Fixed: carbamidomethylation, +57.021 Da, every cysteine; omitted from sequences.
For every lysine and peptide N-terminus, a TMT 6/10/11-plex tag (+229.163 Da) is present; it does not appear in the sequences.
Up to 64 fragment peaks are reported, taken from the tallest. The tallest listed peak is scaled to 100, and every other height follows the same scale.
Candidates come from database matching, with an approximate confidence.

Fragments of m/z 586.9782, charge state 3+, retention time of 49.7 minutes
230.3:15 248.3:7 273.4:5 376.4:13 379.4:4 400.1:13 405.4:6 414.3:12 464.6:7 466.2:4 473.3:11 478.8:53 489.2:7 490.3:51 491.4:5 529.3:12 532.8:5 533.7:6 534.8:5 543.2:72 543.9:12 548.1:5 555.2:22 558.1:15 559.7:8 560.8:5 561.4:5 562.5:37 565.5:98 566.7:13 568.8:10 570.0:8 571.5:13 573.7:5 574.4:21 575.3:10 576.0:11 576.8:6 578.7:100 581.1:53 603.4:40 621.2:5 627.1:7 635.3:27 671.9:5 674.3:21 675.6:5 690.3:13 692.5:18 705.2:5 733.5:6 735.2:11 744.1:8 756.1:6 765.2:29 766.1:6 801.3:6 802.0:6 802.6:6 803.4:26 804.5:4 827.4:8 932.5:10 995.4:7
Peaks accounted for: 376.4 y1 +K; 490.3 y2 +N; 603.4 y3 +L; 674.3 y4 +A; 803.4 y5 +E; 932.5 y6 +E; 489.2 b2 +QM; 690.3 b4 +NS; 827.4 b5 +H; 414.3 b5(2+); 478.8 b6(2+) +E; 543.2 b7(2+) +E; 635.3 b9(2+) +AL; 473.3 y2-NH3; 578.7 b8(2+) or y8(2+); 692.5 b10(2+) or y10-H2O(2+); 581.1 precursor-H2O(3+); 491.4 y2 13C; 804.5 y5 13C
Putative IDs:
1. QMNSHEEALNK (prob. 99%)
Chemical formula: C68[13C]8H125N19[15N]2O24S
Theoretical neutral mass: 1757.9136 Da
Bonds covered: 8 of 10
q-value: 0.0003
Protein: V-type proton ATPase subunit a (PAPYR_10425, A0ABQ8U8U1)
Location: 113-123
Neutral mass: 1757.913 Da
Order taken from the database: Q1-M2, N3-S4

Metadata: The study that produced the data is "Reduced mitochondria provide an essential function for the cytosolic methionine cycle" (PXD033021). The origin of the sample is Paratrimastix pyriformis. The sample: material: cells; tmt channels: differential centrifugation subcellular fractions (LOPIT). The peptides come from proteins digested with trypsin. Fragmentation by CID; spectra measured on Orbitrap Fusion. Fragments were measured at unit resolution, so match them within 0.5 m/z.